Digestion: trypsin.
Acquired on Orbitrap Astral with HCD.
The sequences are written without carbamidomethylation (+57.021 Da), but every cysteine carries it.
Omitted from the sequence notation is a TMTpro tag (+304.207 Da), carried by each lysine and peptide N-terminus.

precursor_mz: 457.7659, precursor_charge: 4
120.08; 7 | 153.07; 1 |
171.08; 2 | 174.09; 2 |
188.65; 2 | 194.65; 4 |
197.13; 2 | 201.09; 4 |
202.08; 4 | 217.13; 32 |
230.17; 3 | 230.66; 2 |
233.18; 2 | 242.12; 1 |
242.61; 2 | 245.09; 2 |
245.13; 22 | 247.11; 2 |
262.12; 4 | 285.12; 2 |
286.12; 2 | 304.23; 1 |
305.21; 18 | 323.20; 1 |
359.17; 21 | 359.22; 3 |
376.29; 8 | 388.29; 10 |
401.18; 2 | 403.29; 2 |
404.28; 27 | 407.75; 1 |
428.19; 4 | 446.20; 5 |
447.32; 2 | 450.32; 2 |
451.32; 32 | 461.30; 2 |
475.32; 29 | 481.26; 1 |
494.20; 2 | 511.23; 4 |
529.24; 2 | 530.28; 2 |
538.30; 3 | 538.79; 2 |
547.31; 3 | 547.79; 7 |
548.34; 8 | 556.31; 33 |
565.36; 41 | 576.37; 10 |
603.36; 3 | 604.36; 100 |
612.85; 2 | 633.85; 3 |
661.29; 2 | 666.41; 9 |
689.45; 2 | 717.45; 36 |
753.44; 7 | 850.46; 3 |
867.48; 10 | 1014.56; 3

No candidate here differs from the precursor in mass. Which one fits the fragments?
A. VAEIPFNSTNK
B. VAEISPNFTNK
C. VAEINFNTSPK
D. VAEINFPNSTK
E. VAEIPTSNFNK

A = VAEIPFNSTNK.

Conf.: near certain, 99%
Assigned peaks: y1 at 451.32 | y2 at 565.36 | y3 at 666.41 | y4 at 753.44 | y5 at 867.48 | y6 at 1014.56 | y7^2+ at 556.31 | y8^2+ at 612.85 | b1 at 404.28 | b2 at 475.32 | b3 at 604.36 | b4 at 717.45 | y2-17 at 548.34 | y5-17 at 850.46 | y7-17^2+ at 547.79 | a1 at 376.29 | a2 at 447.32 | a3 at 576.37 | a4 at 689.45 | internal NS-28 at 174.09 | internal AE at 201.09 | internal NS at 202.08 | internal PF-28 at 217.13 | internal PF at 245.13 | internal FN at 262.12 | internal PFN at 359.17 | internal PFNS at 446.20 | internal PFNSTN at 661.29 | imm. F at 120.08 | cleaved tag at 305.21